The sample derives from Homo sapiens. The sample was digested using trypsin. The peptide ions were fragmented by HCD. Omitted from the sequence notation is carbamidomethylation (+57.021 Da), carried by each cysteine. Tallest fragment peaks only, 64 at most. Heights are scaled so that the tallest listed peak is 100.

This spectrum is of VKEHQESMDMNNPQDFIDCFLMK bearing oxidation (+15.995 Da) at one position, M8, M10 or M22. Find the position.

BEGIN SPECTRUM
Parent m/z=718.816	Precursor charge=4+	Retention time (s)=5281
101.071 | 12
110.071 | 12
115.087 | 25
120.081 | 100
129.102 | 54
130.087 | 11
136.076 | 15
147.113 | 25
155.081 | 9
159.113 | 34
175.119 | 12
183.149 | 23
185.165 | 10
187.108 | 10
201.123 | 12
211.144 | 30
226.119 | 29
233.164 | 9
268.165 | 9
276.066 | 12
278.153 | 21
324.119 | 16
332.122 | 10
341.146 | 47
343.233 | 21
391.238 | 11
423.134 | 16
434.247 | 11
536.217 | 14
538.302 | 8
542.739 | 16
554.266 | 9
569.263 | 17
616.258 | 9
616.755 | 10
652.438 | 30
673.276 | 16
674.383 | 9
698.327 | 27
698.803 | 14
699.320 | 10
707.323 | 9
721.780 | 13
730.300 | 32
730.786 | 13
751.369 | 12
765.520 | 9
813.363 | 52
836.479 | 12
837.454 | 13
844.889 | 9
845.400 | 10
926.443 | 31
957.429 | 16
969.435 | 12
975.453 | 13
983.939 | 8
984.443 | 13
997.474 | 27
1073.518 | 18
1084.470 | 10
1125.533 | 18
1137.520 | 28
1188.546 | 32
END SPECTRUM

Fits M10, not M8: b9^2 at 542.739, b8 at 969.435 and b9 at 1084.470. The observation of b12^2 at 730.300, y6 at 813.363 and y9 at 1188.546 is consistent with M10 and inconsistent with M22. M10 carries the modification: VKEHQESMDM[Oxidation]NNPQDFIDCFLMK.

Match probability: 98%
Fragment matches: y1 = 147.113, y2 = 278.153, y3 = 391.238, y4 = 538.302, y5 = 698.327, y6 = 813.363, y7 = 926.443, y8 = 1073.518, y9 = 1188.546, y11^2 = 707.323, b6 = 751.369, b8 = 969.435, b9 = 1084.470, b9^2 = 542.739, b10^2 = 616.258, b11^2 = 673.276, b12^2 = 730.300, y1-H2O = 129.102, y1-NH3 = 130.087, y11-NH3^2 = 698.803, b2-NH3 = 211.144, b12-NH3^2 = 721.780, internal PQ = 226.119, internal DC = 276.066, internal PQD = 341.146, internal DCF = 423.134, internal FIDC = 536.217, immonium Q = 101.071, immonium H = 110.071, immonium F = 120.081, b10^2 isotope = 616.755